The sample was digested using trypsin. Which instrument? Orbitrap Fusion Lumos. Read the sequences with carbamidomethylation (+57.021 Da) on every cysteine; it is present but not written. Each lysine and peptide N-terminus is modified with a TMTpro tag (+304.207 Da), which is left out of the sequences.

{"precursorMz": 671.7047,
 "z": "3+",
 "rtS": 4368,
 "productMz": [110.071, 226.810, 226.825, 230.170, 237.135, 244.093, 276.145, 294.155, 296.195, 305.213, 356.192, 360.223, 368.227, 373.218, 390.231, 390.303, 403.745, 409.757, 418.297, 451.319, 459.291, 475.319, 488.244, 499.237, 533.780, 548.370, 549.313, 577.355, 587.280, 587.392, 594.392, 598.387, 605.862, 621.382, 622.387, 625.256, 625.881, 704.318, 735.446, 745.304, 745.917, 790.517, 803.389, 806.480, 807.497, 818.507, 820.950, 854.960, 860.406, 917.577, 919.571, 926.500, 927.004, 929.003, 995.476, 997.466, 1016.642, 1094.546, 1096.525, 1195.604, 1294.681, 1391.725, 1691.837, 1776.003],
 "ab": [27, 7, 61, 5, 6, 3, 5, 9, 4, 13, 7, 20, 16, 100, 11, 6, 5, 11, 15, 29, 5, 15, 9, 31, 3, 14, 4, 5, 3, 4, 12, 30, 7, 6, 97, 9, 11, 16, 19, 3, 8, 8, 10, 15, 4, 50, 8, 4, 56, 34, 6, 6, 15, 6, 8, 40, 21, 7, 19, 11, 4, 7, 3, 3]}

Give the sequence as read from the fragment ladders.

A neutral mass of 2012.092 Da follows from the precursor at m/z 671.7047 with charge 3+.

y series from the C-terminal end, starting value H2O + H+ (19.018):
y(n) 373.218: +354.200 = an open gap
y(n) 488.244: +115.026 = D
y(n) 704.318: +216.074 = a gap (could be D + T, or E + S, in either order)
y(n) 803.389: +99.071 = V
y(n) 860.406: +57.017 = G
y(n) 997.466: +137.060 = H
y(n) 1195.604: +198.138 = perhaps V + V
y(n) 1294.681: +99.077 = V
y(n) 1391.725: +97.044 = P
Gap from the last y ion to MH+: 621.37 = an open gap

b series | from N-terminus | start H+ (1.007):
b1 418.297: +417.290 = L/I with the terminal +304.21
b2 475.319: +57.022 = G
b3 622.387: +147.068 = F
b5 818.507: +196.120 = a gap (could be P + V, in either order)
b6 917.577: +99.070 = V
b7 1016.642: +99.065 = V

These singly charged ions give only part of the sequence: LGFPVVVHGV(216.074 Da)D(354.200 Da). L stands for leucine or isoleucine, which have the same mass.

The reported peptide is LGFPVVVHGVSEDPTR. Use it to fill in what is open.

216.074 Da is SE, whose residues add up to 216.075.
354.200 Da is PTR, whose residues add up to 354.202.
The peptide's calculated mass is 2012.102 Da.

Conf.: 0.99
Explained peaks:
* 373.218 = y3
* 488.244 = y4
* 704.318 = y6
* 803.389 = y7
* 860.406 = y8
* 997.466 = y9
* 499.237 = y9²⁺
* 1195.604 = y11
* 1294.681 = y12
* 1391.725 = y13
* 418.297 = b1
* 475.319 = b2
* 622.387 = b3
* 818.507 = b5
* 917.577 = b6
* 1016.642 = b7
* 577.355 = b8²⁺
* 605.862 = b9²⁺
* 820.950 = b13²⁺
* 356.192 = y3-NH3
* 390.303 = a1
* 594.392 = a3
* 790.517 = a5
* 237.135 = int. VH
* 294.155 = int. VHG
* 296.195 = int. PVV
* 110.071 = imm. H
* 305.213 = intact tag